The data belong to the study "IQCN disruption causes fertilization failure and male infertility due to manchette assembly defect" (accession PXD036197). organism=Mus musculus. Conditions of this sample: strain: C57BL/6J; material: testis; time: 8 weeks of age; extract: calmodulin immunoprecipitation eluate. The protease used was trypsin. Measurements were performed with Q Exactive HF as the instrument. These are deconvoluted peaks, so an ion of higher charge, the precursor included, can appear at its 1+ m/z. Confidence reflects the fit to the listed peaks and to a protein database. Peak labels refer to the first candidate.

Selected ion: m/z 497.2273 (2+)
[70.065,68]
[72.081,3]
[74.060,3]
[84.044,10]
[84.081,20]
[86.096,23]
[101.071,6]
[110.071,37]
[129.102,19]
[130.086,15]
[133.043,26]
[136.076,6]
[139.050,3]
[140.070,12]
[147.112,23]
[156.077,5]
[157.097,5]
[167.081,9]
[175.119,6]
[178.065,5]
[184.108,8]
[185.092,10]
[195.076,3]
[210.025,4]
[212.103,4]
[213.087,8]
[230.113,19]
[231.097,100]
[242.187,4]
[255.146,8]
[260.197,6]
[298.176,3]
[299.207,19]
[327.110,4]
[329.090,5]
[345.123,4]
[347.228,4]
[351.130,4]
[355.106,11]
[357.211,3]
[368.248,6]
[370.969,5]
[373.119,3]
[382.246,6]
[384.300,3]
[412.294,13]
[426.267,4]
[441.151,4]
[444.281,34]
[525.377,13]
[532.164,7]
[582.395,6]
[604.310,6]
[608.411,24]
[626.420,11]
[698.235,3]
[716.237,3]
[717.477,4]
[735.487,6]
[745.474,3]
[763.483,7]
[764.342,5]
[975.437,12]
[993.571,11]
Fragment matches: 147.112 (y1 +K), 260.197 (y2 +L), 347.228 (y3 +S), 444.281 (y4 +P), 604.310 (y5 +C[+57.0215]), 764.342 (y6 +C[+57.0215]), 230.113 (b2 +QT), 129.102 (y1-H2O), 130.086 (y1-NH3), 242.187 (y2-H2O), 426.267 (y4-H2O), 212.103 (b2-H2O), 213.087 (b2-NH3), 373.119 (b3-NH3), 532.164 (b4-H2O), 101.071 (a1), 298.176 (PSL internal), 327.110 (C[+57.0215]PS-H2O internal), 345.123 (C[+57.0215]PS internal), 70.065 (immonium P), 74.060 (immonium T), 84.044 (immonium Q-NH3), 84.081 (immonium K-NH3), 86.096 (immonium L/I), 133.043 (immonium C(cam))
ID: QTC[+57.0215]C[+57.0215]PSLK - 99%
Modifications: carbamidomethylation on C3 and carbamidomethylation on C4
Elemental formula: C39H68N12O14S2
Precursor mass error: -1.9 ppm
Share of listed intensity explained: 45%
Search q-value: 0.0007
Source protein: Progranulin (Grn, P28798)
Measured neutral mass: 992.440 Da
Specificity: one end was not made by the enzyme
Residues the ladder does not order: Q1-T2